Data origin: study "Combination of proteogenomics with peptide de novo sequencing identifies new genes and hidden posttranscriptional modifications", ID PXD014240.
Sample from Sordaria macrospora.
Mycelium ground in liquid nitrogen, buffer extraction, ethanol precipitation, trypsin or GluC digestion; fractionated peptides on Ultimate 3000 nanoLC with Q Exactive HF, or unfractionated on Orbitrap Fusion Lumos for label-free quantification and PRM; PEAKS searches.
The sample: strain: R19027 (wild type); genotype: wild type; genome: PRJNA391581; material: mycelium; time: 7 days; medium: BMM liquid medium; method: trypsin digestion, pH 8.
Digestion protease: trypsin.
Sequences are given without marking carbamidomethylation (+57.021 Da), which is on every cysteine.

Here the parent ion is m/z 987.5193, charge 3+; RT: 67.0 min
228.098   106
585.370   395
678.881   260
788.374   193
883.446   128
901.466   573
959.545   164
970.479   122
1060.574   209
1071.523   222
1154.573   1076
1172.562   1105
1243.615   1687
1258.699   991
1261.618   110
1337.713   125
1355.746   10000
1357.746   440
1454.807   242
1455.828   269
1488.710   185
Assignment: TPTATTTNLSTTASSAVPPTTSSSLPTVLR
Confidence in the match: good
Next best: nothing close
Modified residues: none | Formula: C125H214N34O48 | Calculated monoisotopic mass: 2959.5350 Da | Mass error: +0.4 ppm | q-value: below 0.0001 | Protein match: Uncharacterized protein (SMACR_01647, A0A8S8ZWP3) | Neutral mass: 2959.536 Da
Peak identities:
  585.370 y5
  788.374 b8
  883.446 b9-18
  901.466 b9
  959.545 y9
  970.479 b10-18
  1071.523 b11-18
  1172.562 b12-18
  1243.615 b13-18
  1258.699 y12
  1261.618 b13
  1355.746 y13
  1454.807 y14
  1488.710 b16-18